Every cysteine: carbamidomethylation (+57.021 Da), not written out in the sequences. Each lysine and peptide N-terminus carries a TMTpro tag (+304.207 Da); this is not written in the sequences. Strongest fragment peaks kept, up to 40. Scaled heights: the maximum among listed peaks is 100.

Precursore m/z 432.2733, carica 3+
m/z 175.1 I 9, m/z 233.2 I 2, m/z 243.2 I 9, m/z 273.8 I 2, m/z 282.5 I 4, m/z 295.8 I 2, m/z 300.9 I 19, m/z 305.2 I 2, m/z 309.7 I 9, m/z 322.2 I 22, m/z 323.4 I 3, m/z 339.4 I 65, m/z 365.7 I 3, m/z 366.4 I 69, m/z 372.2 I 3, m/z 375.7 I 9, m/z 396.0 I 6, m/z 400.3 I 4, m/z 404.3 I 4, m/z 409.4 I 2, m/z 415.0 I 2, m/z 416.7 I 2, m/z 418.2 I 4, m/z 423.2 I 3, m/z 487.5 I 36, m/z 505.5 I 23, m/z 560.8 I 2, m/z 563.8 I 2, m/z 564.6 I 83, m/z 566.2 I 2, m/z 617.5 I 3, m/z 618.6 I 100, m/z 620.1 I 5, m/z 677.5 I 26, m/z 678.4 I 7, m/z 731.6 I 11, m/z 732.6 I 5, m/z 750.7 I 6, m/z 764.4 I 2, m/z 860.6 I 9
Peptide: VTILELFR
Match confidence: almost certain
Theoretical neutral mass: 1293.7981 Da
Mass error: -0.0 ppm
Matched intensity: 70%
Cleavages seen: 7 of 7
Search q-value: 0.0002
Protein's organism: Mus musculus
Measured neutral mass: 1293.798 Da
Order taken from the database: none
Assignments: 175.1 y1; 309.7 b3++; 322.2 y2; 339.4 y5++; 366.4 b4++; 396.0 y6++; 404.3 b1; 418.2 y3-NH3; 487.5 b6++; 505.5 b2; 618.6 b3; 677.5 y5; 678.4 y5 isotope; 731.6 b4; 732.6 b4 isotope; 860.6 b5

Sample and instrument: Organism: Mus musculus. Protease: trypsin. Spectra from Orbitrap Eclipse, fragmentation method CID. Expect fragment mass errors of up to 0.5 m/z.